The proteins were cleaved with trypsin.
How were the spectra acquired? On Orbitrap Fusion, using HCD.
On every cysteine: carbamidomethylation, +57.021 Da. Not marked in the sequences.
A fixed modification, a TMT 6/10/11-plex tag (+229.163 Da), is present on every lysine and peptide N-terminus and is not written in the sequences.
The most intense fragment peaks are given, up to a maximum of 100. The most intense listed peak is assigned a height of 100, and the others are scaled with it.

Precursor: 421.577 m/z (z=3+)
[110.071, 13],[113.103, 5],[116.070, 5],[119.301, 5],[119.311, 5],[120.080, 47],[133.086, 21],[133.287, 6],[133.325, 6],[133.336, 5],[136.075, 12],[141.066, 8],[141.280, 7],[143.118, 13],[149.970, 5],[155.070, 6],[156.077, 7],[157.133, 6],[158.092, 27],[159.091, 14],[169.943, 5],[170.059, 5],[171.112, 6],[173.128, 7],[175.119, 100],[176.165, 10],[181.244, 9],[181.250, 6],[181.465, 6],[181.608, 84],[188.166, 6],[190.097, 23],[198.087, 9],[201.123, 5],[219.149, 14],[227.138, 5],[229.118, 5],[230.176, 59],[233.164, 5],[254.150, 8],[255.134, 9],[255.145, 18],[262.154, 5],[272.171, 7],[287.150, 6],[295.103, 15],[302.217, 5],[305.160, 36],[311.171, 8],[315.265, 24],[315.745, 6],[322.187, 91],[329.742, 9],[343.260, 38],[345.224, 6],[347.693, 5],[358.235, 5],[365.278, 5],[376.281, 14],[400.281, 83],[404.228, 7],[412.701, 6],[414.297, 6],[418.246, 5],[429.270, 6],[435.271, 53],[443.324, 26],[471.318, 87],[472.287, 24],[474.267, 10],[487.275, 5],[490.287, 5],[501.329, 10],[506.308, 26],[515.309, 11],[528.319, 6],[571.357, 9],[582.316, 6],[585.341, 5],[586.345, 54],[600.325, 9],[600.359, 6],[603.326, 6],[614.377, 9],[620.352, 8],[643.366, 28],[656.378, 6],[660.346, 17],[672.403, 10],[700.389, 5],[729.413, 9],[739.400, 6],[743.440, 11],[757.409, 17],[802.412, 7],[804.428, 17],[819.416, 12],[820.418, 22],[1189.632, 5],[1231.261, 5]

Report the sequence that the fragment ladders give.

The neutral mass is 1261.709 Da for the 3+ precursor at m/z 421.577.

The y ladder begins at 19.018 (water plus a proton) and is read from the C-terminus:
y1 175.119: +156.101 = R
y2 322.187: +147.068 = F
y3 435.271: +113.084 = L/I
y4 506.308: +71.037 = A
y5 620.352: +114.044 = N
Subtract the last y ion from the whole peptide (MH+): 642.36 = an open gap

b ladder, read from the N-terminal end, beginning with a proton (1.007):
b1 343.260: +342.253 = L/I with the terminal +229.16
b2 400.281: +57.021 = G
b3 471.318: +71.037 = A
b4 586.345: +115.027 = D
b5 643.366: +57.021 = G
b6 757.409: +114.043 = N

The peptide LGADGNALFR is the match, with a theoretical mass of 1261.698 Da. Note that the steps do not separate L from I.

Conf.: 99%
Peaks accounted for: y1 = 175.12, y2 = 322.19, b3 = 471.32, b2 = 400.28, b4 = 586.35, y3 = 435.27, immonium F = 120.08, b1 = 343.26, y2-NH3 = 305.16, b5 = 643.37, y1-NH3 = 158.09, a3 = 443.32, y4 = 506.31, a1 = 315.27, b6 = 757.41, y6-NH3 = 660.35, a6 = 729.41, y5 = 620.35, y5-NH3 = 603.33, b6-H2O = 739.40, y3-NH3 = 418.25